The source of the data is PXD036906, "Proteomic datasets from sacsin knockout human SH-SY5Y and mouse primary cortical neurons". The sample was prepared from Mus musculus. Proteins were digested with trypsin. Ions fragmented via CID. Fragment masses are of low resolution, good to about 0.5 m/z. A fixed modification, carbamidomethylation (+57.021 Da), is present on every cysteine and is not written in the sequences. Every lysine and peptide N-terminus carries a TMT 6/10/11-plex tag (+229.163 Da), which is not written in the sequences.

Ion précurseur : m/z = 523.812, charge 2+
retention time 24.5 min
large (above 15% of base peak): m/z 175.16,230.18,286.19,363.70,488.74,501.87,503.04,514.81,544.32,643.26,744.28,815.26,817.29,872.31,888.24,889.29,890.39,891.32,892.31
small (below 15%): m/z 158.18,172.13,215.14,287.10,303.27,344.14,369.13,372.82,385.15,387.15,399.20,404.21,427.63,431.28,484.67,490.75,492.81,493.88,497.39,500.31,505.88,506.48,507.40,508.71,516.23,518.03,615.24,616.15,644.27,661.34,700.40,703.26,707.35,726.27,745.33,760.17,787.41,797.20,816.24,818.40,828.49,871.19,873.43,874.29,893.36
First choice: GGSLVTAGR 99%
Calculated mass: 1045.6083 Da
Intensity explained: 40%
Cleavages seen: 8 of 8
Observed mass: 1045.609 Da
Matched peaks:
175.16  y1+
344.14  b2+
387.15  y4-NH3+
404.21  y4+
431.28  b3+
514.81  parent-H2O++
516.23  a4+
544.32  b4+
615.24  a5+
616.15  y6+
643.26  b5+
644.27  b5+ isotope
703.26  y7+
726.27  b6-H2O+
744.28  b6+
745.33  b6+ isotope
760.17  y8+
787.41  a7+
797.20  b7-H2O+
815.26  b7+
816.24  b7+ isotope
872.31  b8+
873.43  b8+ isotope